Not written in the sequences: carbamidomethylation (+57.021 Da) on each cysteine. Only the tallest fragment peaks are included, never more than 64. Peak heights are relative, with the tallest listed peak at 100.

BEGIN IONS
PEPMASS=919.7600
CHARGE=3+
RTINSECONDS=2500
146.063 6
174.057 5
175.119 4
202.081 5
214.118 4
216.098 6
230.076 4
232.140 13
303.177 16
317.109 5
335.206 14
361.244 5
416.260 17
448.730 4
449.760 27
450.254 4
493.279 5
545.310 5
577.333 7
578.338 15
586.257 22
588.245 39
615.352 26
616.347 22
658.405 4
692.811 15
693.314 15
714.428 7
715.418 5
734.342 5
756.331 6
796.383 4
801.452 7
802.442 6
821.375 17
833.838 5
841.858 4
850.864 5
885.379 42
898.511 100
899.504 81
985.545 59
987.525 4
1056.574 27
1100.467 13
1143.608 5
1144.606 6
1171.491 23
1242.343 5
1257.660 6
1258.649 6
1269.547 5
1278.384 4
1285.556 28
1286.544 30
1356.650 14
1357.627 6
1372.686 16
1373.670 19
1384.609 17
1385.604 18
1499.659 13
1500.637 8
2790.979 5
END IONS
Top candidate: (+43.01)-MEERPAETNANVDNSASPSVAQLAGR
Probability: 0.90
Chemical formula: C110H181N37O44S; Share of listed intensity explained: 46%; Taxon: Homo sapiens; Precursor neutral mass: 2756.258 Da
Fragment annotation: {"175.119": "y1", "232.140": "y2", "303.177": "y3", "416.260": "y4", "615.352": "y6", "714.428": "y7", "801.452": "y8", "898.511": "y9", "449.760": "y9^2", "985.545": "y10", "493.279": "y10^2", "1056.574": "y11", "1143.608": "y12", "1257.660": "y13", "1372.686": "y14", "1286.544": "b11", "1385.604": "b12", "693.314": "b12^2", "1500.637": "b13", "202.081": "internal NS", "214.118": "internal NV", "216.098": "internal TN", "230.076": "internal DN", "317.109": "internal DNS", "1144.606": "y12 13C"}

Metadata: Species: Homo sapiens. The proteins underwent trypsin digestion. Acquired with HCD fragmentation.